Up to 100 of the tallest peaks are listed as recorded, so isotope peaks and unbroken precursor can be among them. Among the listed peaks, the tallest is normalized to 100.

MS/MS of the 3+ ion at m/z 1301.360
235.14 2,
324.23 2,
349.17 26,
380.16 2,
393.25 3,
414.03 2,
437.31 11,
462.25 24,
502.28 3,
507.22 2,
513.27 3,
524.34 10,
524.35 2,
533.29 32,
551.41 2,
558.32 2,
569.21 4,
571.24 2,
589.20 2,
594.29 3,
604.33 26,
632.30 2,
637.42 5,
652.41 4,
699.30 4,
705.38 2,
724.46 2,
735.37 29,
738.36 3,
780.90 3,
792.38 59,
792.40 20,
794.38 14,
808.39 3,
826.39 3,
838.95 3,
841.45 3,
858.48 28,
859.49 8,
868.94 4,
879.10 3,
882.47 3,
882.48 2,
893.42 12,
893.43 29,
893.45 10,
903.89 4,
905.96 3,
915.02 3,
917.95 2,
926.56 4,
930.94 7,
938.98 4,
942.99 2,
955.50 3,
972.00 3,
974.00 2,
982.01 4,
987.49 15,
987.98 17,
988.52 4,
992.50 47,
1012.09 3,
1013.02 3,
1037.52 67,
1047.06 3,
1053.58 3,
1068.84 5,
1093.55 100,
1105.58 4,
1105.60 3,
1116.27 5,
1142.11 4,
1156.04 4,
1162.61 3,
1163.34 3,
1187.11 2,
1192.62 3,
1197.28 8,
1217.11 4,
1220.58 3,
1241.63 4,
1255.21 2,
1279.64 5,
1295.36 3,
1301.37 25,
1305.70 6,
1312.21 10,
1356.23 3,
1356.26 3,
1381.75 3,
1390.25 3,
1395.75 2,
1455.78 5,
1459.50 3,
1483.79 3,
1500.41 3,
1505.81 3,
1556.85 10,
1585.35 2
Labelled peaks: internal-LPL at 324.23 | y3 at 349.17 | b3-H2O at 380.16 | internal-LPLI at 437.31 | y4 at 462.25 | y5 at 533.29 | y6 at 604.33 | b6 at 699.30 | y7 at 735.37 | y8 at 792.40 | y17++ at 858.48 | y9 at 893.43 | y18++ at 915.02 | b15++ at 930.94 | b16++ at 987.49 | y10 at 992.50 | y20-H2O++ at 1012.09 | b18++ at 1093.55 | y11 at 1105.60 | y22-NH3++ at 1142.11 | y12 at 1192.62 | y13 at 1279.64 | precursor-NH3+++ at 1295.36 | b24-NH3++ at 1390.25 | y15 at 1505.81
Potential peptides: {"YFSFPGELLM[Oxidation]RMLQMLVLPLIISSLVTGMAALDSK via the M+1 peak": 0.50, "YFSFPGELLM[Oxidation]R[Deamidated]MLQMLVLPLIISSLVTGMAALDSK": 0.15, "YFSFPGELLMRMLQ[Deamidated]M[Oxidation]LVLPLIISSLVTGMAALDSK": 0.10, "YFSFPGELLM[Oxidation]RMLQ[Deamidated]MLVLPLIISSLVTGMAALDSK": 0.05}

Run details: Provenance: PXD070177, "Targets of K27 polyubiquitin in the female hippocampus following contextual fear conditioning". Sample: Rattus norvegicus. CA1 homogenized in SDS lysis buffer with NEM; K27 polyubiquitin immunoprecipitation on magnetic streptavidin beads; S-Trap trypsin digestion; LC-ESI-MS/MS on timsTOF Flex, ddaPASEF, duplicate injections. The sample: strain: Sprague-Dawley; material: dorsal hippocampus CA1; extract: K27 polyubiquitin immunoprecipitation; sex: female. Enzymatic digestion was performed using trypsin. Instrument for these spectra: Bruker Daltonics timsTOF series.